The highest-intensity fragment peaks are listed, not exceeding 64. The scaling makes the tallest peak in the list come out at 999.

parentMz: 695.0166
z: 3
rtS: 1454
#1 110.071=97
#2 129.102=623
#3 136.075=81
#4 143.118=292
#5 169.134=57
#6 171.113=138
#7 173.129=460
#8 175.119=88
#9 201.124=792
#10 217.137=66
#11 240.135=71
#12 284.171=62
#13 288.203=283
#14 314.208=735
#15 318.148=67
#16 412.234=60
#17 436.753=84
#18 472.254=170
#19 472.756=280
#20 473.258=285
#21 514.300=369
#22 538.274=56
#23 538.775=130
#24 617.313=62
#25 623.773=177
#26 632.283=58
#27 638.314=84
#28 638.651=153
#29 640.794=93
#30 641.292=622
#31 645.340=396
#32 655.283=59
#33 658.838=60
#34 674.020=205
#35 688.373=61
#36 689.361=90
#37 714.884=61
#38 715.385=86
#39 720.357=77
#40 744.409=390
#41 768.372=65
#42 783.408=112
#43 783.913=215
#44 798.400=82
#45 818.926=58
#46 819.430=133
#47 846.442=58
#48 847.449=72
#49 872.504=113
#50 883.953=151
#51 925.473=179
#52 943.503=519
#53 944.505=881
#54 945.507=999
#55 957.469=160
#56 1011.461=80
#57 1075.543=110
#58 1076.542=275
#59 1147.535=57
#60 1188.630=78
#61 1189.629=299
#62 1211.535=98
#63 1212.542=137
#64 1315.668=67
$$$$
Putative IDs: {"AVM(+15.99)EAHLAGDAEKVMPEIR": "99%"}
Chemical formula: C88H147N25O29S2; Monoisotopic mass: 2082.0238 Da; Error: +2.0 ppm; Intensity explained: 26%; Bond coverage: 13 of 18; Protein match: 5,10-methenyltetrahydromethanopterin hydrogenase (hmd, Q6M0Z1); Location: 83-101; Measured neutral mass: 2082.028 Da; Order not fixed by the main ion series: A1-V2, A8-D10, A11-E12, P16-E17
Peaks accounted for:
ion	m/z
H immonium	110.071
a2+	143.118
b2+	171.113
y1+	175.119
y2+	288.203
b3+	318.148
y7++	436.753
y4+	514.300
y17+++	638.314
y17+++ iso1	638.651
y5+	645.340
b6+	655.283
y13++	714.884
y13++ iso1	715.385
y6+	744.409
b7+	768.372
y14++	783.408
y15++	818.926
y7+	872.504
b10+	1011.461
b12-CH4SO+	1147.535
b12+	1211.535
b12+ iso1	1212.542
y12+	1315.668

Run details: Organisms in this study: Nitratidesulfovibrio vulgaris str. Hildenborough and Methanococcus maripaludis S2. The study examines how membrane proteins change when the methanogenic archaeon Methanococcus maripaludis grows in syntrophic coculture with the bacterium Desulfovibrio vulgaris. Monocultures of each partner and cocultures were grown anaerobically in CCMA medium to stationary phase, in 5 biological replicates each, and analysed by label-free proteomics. Sample conditions: treatment: monoculture; material: whole cells; medium: CCMA medium, anaerobic, 37 °C; time: stationary phase. The proteins were cleaved with trypsin. Instrument: Orbitrap Exploris 480; fragmentation: HCD.